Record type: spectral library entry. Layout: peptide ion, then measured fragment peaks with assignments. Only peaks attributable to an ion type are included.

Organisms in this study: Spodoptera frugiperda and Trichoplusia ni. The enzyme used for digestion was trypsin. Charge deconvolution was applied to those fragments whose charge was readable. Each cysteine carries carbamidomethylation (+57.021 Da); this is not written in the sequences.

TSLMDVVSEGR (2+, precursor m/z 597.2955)
161.0923	110	a2
171.0754	49	b2-H2O
173.1276	41	int(SL-CO)
175.1181	38	y1
187.1066	18	int(VS)
189.0873	155	b2
201.1220	42	int(SL)
217.1372	76	int(LM-CO)
232.1402	97	y2
245.1320	16	int(LM)
247.0765	26	int(MD)
284.1609	341	b3-H2O
302.1720	148	b3
346.1440	17	int(MDV)
360.1599	73	int(LMD)
431.1894	13	y4-NH3
448.2147	248	y4
530.2296	15	b5-H2O
547.2839	420	y5
646.3538	349	y6
743.3692	13	y7-H2O
761.3799	999	y7
874.4142	14	y8-H2O
892.4197	938	y8
1005.5065	398	y9
1092.5289	40	y10
Chance of being right: 99%

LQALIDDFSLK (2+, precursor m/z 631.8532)
120.0805	10	imm. F
129.1020	12	y1-H2O
130.0861	14	y1-NH3
147.1132	27	y1
157.1333	11	int(AL-CO)
172.1077	15	int(QA-CO)
185.1286	18	int(AL)
200.1039	20	int(QA)
214.1556	23	a2
225.1235	124	b2-NH3
235.1078	40	int(FS)
242.1501	367	b2
260.1966	38	y2
263.1032	15	int(DF)
295.1768	11	b3-H2O
296.1612	25	b3-NH3
298.2128	14	int(ALI)
313.1872	255	b3
344.1477	24	int(IDD)
347.2293	89	y3
378.1311	14	int(DDF)
398.2754	17	a4
409.2456	21	b4-NH3
426.2734	29	b4
491.2153	11	int(IDDF)
494.2979	117	y4
609.3254	108	y5
706.3387	14	y6-H2O
724.3521	263	y6
837.4365	356	y7
950.5206	300	y8
1003.5409	23	y9-H2O
1021.5571	999	y9
1131.6075	120	y10-H2O
1132.5895	143	y10-NH3
1149.6188	18	y10
Chance of being right: 99%

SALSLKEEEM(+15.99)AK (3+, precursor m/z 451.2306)
129.1025	574	y1-H2O
130.0861	85	y1-NH3
131.0818	999	a2
147.1131	195	y1
159.0769	347	b2
201.1236	127	y2-NH3
218.1496	80	y2
242.1861	36	int(LK)
254.1509	37	b3-H2O
272.1612	33	b3
301.1870	27	y3-CH4SO
365.1851	41	y3
432.1927	69	y7-NH3++
458.2610	22	int(SLKE)
494.2341	30	y4
559.2776	41	y5-CH4SO
588.3063	70	y10-H2O++
623.2736	114	y5
632.8296	40	y11++
688.3148	386	y6-CH4SO
734.3056	97	y6-H2O
752.3132	578	y6
816.4113	294	y7-CH4SO
880.4086	961	y7
929.4947	22	y8-CH4SO
993.4912	293	y8
1016.5272	392	y9-CH4SO
1080.5264	874	y9
1129.6102	340	y10-CH4SO
1193.6064	413	y10
Chance of being right: 99%

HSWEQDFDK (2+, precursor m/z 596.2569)
120.0808	198	imm. F
129.1024	304	y1-H2O
130.0863	159	y1-NH3
147.1125	603	y1
197.1034	201	a2
225.0981	909	b2
262.1389	651	y2
409.2130	215	y3
524.2351	191	y4
587.2532	329	parent-H2O++
781.3409	187	y6
783.2927	462	b6
967.4188	999	y7
1054.4507	954	y8
Chance of being right: 99%